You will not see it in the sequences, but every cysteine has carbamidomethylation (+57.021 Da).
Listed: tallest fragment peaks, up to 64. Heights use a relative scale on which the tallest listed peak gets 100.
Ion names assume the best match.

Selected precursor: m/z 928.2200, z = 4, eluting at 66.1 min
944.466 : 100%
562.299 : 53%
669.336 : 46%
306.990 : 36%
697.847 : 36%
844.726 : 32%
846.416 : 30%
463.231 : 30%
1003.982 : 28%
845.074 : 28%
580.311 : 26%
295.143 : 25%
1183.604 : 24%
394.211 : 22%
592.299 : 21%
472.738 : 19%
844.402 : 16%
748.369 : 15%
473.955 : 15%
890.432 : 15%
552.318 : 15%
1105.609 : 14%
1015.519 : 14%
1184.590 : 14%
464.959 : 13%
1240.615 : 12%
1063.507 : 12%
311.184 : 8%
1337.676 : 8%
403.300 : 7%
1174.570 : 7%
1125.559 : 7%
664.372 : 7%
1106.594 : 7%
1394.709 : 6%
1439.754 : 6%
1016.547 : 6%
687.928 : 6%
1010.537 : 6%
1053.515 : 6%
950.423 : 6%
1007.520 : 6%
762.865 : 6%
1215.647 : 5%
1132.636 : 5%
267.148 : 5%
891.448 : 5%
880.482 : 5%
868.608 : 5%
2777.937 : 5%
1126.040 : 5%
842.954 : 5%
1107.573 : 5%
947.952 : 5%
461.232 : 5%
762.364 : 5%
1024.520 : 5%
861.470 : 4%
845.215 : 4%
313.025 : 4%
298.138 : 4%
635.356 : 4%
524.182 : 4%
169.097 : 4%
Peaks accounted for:
461.232,y4
944.466,y9
472.738,y9++
1015.519,y10
1183.604,y12
592.299,y12++
1240.615,y13
1337.676,y14
669.336,y14++
1394.709,y15
697.847,y15++
762.364,y16++
846.416,y18++
1003.982,y21++
1053.515,y22++
1125.559,y24++
891.448,y37++++
295.143,b2
394.211,b3
580.311,b5
463.231,b4-H2O
562.299,b5-H2O
1215.647,b12-NH3
267.148,a2
552.318,a5
169.097,internal-PA
298.138,internal-PAE
762.865,y16++ iso1
Peptide call: FFVSVPGNVLATLN[Deamidated]GSVLDSPAEGPGPAAPASEVEGQK
Reliability: 50%
Not ruled out: FFVSVPGN[Deamidated]VLATLNGSVLDSPAEGPGPAAPASEVEGQK, 30%; FFVSVPGNVLATLNGSVLDSPAEGPGPAAPASEVEGQK as its M+1 isotope, 10%
Neutral mass: 3708.851 Da

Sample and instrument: Sample source (organism): Homo sapiens. The protease used was trypsin. Dissociation method: HCD.